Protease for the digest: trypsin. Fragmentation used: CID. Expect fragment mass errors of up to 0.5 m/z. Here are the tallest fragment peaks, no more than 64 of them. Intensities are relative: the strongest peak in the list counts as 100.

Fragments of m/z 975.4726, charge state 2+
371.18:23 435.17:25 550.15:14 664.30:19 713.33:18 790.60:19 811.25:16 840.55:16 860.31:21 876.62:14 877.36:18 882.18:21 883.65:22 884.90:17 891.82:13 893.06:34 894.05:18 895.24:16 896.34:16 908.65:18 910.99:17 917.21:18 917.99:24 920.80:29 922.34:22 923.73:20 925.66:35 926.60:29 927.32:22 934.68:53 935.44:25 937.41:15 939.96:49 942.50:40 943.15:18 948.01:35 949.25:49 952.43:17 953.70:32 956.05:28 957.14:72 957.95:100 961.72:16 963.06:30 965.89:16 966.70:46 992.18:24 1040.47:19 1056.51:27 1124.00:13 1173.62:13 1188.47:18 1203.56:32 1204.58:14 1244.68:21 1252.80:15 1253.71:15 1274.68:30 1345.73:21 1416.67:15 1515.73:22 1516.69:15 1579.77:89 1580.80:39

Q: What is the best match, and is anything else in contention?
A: NFASNAAAFSSAFTTAMIK, probability 99%

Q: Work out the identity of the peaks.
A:
m/z 664.30: y6
m/z 811.25: y7
m/z 877.36: b9-17
m/z 952.43: y9-17
m/z 966.70: precursor-18(2+)
m/z 1056.51: y10
m/z 1203.56: y11
m/z 1204.58: y11+i
m/z 1274.68: y12
m/z 1345.73: y13
m/z 1416.67: y14

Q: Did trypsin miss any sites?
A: None were missed.

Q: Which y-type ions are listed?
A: y6, y7, y10, y11, y12, y13 and y14.

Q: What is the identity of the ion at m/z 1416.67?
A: The peak at m/z 1416.67 belongs to y14, i.e. the last 14 residues (AAAFSSAFTTAMIK), charge 1+.